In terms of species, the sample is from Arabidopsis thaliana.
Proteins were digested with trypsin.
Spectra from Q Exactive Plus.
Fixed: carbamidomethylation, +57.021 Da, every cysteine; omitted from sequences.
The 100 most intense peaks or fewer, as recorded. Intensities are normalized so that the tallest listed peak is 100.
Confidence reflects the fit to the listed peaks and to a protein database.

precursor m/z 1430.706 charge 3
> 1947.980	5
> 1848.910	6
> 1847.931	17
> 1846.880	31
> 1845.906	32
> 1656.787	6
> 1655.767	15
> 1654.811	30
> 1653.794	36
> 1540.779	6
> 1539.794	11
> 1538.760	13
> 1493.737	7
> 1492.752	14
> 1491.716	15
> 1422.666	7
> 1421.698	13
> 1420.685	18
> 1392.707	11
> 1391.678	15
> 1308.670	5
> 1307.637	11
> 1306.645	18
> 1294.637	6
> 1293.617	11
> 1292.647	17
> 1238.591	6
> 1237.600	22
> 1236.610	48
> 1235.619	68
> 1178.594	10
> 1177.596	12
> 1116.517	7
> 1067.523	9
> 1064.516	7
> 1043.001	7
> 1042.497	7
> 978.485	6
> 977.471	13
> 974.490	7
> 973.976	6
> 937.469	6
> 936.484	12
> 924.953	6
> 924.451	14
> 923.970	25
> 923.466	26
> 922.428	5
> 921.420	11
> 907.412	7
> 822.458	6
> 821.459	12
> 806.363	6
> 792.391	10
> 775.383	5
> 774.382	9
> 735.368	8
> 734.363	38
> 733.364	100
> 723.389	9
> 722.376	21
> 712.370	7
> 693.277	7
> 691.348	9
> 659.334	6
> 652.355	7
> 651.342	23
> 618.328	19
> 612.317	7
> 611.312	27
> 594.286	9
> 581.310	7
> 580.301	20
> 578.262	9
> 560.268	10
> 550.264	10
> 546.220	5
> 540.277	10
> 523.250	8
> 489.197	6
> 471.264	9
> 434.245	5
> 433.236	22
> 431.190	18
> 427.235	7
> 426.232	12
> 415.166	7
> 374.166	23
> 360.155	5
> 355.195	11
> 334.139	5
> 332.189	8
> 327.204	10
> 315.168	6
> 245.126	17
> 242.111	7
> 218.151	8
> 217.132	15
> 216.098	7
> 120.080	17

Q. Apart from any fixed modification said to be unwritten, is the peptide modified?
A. No reportable modification.

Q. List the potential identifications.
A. RTNVFDPFSLDVFDPFEGFLTPSGLANAPAMDVAAFTNAK
Certainty: firm, 99%

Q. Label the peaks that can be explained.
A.
m/z 733.364: b6
m/z 1235.619: y12
m/z 734.363: b6 isotope
m/z 1653.794: b14
m/z 1845.906: y19
m/z 1846.880: b35-H2O++
m/z 1654.811: b14 isotope
m/z 923.466: y19++
m/z 923.970: y19++ isotope
m/z 651.342: y6
m/z 433.236: y4
m/z 722.376: y7
m/z 580.301: y5
m/z 618.328: b5
m/z 431.190: int(PFEG)
m/z 1420.685: y14
m/z 1306.645: y13
m/z 120.080: imm(F)
m/z 1292.647: b11
m/z 245.126: int(PF)
m/z 217.132: int(PF-CO)
m/z 1391.678: b12
m/z 1491.716: y15
m/z 1492.752: b27++
m/z 1538.760: b13
m/z 977.471: b8
m/z 1421.698: y14 isotope
m/z 821.459: y8
m/z 1177.596: b10
m/z 936.484: y9
m/z 426.232: int(PSGLA)
m/z 1307.637: y13 isotope
m/z 355.195: int(PSGL)
m/z 560.268: int(PFSLD)
m/z 540.277: int(PSGLAN)
m/z 1178.594: b10 isotope
m/z 471.264: b4
m/z 578.262: int(PFEGF)
m/z 1067.523: y10
m/z 691.348: int(PFEGFL)
m/z 332.189: y3
m/z 735.368: b6 2nd isotope
m/z 218.151: y2
m/z 216.098: int(TN)
m/z 1043.001: b18++ isotope
m/z 427.235: int(PSGLA) isotope
m/z 415.166: int(PAMD)
m/z 242.111: int(PSG)
m/z 1042.497: b18++
m/z 1064.516: b9
m/z 315.168: y3-NH3
m/z 973.976: y20++
m/z 659.334: int(PFSLDV)
m/z 822.458: y8 isotope
m/z 489.197: int(DPFE)
m/z 360.155: int(FDP)
m/z 334.139: int(FEG)